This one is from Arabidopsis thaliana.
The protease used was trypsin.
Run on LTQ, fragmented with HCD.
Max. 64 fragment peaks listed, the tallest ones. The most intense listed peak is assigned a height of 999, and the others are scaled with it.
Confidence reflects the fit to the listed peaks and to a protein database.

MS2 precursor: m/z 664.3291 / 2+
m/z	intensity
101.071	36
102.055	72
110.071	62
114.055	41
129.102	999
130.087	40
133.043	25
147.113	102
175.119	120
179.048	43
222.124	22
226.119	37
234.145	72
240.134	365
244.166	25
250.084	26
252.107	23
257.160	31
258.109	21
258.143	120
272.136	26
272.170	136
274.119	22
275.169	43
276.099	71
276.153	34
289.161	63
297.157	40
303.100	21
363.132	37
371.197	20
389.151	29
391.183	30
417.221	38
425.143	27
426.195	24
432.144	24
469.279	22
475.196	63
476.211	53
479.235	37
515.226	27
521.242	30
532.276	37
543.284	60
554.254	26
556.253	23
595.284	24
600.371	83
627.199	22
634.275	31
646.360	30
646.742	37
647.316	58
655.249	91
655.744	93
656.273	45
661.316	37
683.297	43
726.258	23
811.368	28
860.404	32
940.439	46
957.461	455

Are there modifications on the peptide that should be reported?
Yes. Modification(s): acetylation on the N-terminus.

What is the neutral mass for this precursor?
Computed: 1326.644 Da. Method: (m/z − 1.00728) × 2.

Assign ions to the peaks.
mz,ion
147.11,y1 +K
275.17,y2 +Q
532.28,y4 +QE
661.32,y5 +E
860.40,y7 +AQ
957.46,y8 +P
479.24,y8++
543.28,y9++ +K
114.06,b1 +(+42.01)-A
371.20,b3 +EK
129.10,y1-H2O
130.09,y1-NH3
257.16,y2-H2O
258.14,y2-NH3
940.44,y8-NH3
297.16,int. PAQ
426.20,int. PAQE
554.25,int. PAQEQ
683.30,int. PAQEQE
101.07,imm. Q
102.06,imm. E

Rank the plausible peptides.
1. (+42.01)-AEKPAQEQEQK [confident]

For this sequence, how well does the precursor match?
Theory gives m/z 664.3281; the error is then +1.6 ppm.